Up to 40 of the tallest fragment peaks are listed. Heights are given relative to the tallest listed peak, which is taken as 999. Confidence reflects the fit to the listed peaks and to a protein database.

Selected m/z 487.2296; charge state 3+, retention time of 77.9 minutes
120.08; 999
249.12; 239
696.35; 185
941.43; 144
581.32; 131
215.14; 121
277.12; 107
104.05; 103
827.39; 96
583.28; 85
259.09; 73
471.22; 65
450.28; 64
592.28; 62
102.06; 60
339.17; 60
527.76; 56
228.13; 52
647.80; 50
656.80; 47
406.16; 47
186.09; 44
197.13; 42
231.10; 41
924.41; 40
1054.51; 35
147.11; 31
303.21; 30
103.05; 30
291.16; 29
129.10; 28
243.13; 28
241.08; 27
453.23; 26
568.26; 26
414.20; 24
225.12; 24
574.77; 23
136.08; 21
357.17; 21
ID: FEELNMDMFRK
Confidence: confident
Not ruled out: nothing close
Formula: C64H98N16O19S2; Monoisotopic mass: 1458.6636 Da; Mass error: +2.3 ppm; Bonds covered: 10 of 10; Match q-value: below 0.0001; Precursor neutral mass: 1458.667 Da; Order not fixed by the main ion series: none
Ion assignments: 102.06: immonium E; 104.05: immonium M; 120.08: immonium F; 129.10: y1-H2O; 147.11: y1; 215.14: int EL-CO; 225.12: int EL-H2O; 228.13: int LN; 231.10: int EE-CO; 241.08: int EE-H2O; 243.13: int EL; 249.12: a2; 259.09: int EE; 277.12: b2; 291.16: y4^2; 303.21: y2; 339.17: int ELN-H2O; 357.17: int ELN; 406.16: b3; 414.20: y6^2; 450.28: y3; 471.22: y7^2; 527.76: y8^2; 581.32: y4; 583.28: y9-H2O^2; 592.28: y9^2; 647.80: y10-H2O^2; 656.80: y10^2; 696.35: y5; 827.39: y6; 924.41: y7-NH3; 941.43: y7; 1054.51: y8

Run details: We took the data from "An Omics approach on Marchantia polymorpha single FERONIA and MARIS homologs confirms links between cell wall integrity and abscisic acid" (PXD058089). The biological source of the sample is Marchantia polymorpha. Recorded for this sample: run type: fraction series; material: thallus with rhizoids; pooled conditions: Tak-1, Tak-2, Mpfer-1, Mpmri-1; extract: strong cation exchange fractionation; fraction: SCX fraction 8. Proteins were digested with trypsin. Data were collected with HCD fragmentation on Q Exactive Plus.